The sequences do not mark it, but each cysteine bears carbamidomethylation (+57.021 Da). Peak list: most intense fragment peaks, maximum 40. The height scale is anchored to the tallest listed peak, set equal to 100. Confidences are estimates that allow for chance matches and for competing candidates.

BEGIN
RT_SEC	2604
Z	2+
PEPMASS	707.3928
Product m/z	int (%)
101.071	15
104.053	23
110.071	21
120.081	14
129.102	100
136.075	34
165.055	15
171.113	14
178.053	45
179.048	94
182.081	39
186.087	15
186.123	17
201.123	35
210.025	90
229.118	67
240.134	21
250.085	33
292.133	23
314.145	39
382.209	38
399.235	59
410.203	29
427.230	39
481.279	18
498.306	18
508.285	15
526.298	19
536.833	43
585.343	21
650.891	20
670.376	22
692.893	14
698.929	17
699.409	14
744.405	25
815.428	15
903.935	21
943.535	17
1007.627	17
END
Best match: VEIEKAPKVVAAC, probability 0.85
Calculated mass: 1412.7697 Da | Mass error: +0.9 ppm | From protein: NADH-ubiquinone oxidoreductase 75 kDa subunit, mitochondrial (NDUFS1, P28331) | Organism: Homo sapiens
Annotated peaks: 179.048 (y1) | 201.123 (a2) | 229.118 (b2) | 250.085 (y2) | 670.376 (b6) | 744.405 (y7) | 943.535 (y9)

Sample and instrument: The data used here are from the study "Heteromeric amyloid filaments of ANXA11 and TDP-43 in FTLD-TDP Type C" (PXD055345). Sampled organism(s): Homo sapiens. Conditions of this sample: material: prefrontal cortex, sarkosyl-insoluble filament extract; clinical group: FTLD-TDP type C; extract: sarkosyl-insoluble, chymotrypsin digest; fraction: 2. Digestion: chymotrypsin. These are HCD spectra acquired on Q Exactive Plus.